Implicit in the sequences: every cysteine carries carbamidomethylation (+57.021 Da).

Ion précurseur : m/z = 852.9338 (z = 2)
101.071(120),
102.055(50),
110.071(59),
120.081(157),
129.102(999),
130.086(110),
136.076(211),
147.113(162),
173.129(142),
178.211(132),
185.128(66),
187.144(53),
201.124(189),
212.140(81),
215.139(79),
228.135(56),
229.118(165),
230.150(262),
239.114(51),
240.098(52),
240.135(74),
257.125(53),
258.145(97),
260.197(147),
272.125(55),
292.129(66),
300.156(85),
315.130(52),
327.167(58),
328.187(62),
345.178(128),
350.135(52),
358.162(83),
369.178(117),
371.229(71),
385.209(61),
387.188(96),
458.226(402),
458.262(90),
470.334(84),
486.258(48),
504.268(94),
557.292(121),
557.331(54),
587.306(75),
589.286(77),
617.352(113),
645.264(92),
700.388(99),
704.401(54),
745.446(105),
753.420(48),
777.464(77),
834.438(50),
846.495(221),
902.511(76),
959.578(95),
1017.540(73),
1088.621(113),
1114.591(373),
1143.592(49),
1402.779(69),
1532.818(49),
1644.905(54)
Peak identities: 147.113 is y(1) +K; 260.197 is y(2) +L; 470.334 is y(4) +PL; 902.511 is y(8); 1017.540 is y(9) +N(+0.98); 1114.591 is y(10) +P; 185.128 is b(2) +LA; 300.156 is b(3) +D; 129.102 is y(1)-H2O; 130.086 is y(1)-NH3; 292.129 is internal AGY; 315.130 is internal ADAG; 645.264 is internal PN(+0.98)GNNF; 120.081 is F immonium; 136.076 is Y immonium
Proposed peptides:
1. LADAGYPN(+0.98)GNNFPLLK, probability 95%
Explained intensity: 37%
Bond coverage: 8 of 15
Neutral mass: 1703.853 Da

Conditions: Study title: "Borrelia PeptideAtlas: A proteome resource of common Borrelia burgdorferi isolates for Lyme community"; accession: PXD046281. Sample from Borreliella burgdorferi. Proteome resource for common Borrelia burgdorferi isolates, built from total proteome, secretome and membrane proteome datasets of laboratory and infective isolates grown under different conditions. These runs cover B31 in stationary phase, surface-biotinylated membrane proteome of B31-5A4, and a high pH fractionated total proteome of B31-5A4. Sample details: run type: fraction series; strain: B31-5A4; extract: total proteome, high pH reversed-phase fractionation; fraction: fraction 3.